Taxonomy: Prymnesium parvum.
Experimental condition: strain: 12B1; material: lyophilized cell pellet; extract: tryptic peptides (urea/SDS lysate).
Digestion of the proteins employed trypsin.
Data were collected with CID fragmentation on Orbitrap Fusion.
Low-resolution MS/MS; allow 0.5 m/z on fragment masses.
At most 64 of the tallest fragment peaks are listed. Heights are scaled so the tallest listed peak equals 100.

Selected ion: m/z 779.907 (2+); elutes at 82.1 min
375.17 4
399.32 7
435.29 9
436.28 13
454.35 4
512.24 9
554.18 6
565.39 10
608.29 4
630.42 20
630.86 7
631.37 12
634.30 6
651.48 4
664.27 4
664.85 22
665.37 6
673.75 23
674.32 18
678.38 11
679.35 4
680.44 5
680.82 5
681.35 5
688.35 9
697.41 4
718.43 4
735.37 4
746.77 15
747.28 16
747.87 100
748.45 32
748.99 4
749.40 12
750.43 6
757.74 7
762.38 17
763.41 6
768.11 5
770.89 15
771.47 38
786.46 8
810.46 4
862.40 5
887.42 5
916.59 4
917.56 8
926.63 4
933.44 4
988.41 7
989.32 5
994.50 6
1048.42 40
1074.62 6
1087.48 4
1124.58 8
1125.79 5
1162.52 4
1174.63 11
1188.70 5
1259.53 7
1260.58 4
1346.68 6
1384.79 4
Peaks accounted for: 375.17: y7^2, 565.39: y5, 608.29: b6-18, 630.42: y12^2, 664.85: y13-18^2, 673.75: y13^2, 678.38: y6, 680.44: b7-17, 697.41: b7, 770.89: parent-18^2, 810.46: b8, 862.40: y8, 916.59: y9-17, 933.44: y9, 994.50: b10, 1048.42: y10, 1162.52: y11, 1259.53: y12, 1260.58: y12 M+1, 1346.68: y13, 1384.79: a14
Potential peptides:
1. LVSPNDALAIGM[Oxidation]VDK (0.99)
Molecular formula: C67H115N17O23S
Calculated monoisotopic mass: 1557.8072 Da
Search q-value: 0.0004
Protein: Enoyl-CoA delta isomerase 1, mitochondrial (AB1Y20_008013, A0AB34IVJ4)
Position in protein: 191-205
Species: Prymnesium parvum